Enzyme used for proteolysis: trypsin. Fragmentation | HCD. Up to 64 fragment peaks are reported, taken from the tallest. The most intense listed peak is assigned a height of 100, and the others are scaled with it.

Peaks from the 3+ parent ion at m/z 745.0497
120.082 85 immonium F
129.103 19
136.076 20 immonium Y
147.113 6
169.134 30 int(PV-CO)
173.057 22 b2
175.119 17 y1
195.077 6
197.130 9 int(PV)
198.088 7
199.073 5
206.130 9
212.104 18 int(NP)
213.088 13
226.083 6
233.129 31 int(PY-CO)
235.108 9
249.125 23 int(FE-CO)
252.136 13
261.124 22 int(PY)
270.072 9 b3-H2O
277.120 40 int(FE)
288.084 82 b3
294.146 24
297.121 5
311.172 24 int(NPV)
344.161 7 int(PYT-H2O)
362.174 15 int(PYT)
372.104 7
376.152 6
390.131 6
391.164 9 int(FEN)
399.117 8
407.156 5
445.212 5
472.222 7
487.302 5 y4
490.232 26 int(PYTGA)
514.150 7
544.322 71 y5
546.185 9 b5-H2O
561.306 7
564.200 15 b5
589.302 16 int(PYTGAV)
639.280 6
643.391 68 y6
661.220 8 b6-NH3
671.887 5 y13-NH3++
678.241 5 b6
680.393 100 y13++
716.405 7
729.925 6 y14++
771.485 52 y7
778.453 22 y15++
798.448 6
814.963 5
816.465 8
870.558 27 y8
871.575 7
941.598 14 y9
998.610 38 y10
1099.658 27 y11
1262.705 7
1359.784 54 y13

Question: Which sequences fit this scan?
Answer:
  DGDFENPVPYTGAVKVGAIQR - 0.99

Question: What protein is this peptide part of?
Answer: Endoplasmic reticulum resident protein 29 (ERP29, P30040), residues 123 to 143.

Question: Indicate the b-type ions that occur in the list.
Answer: b2, b3, b5 and b6.

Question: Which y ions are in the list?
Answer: y1, y4, y5, y6, y7, y8, y9, y10, y11, y13, y14 and y15.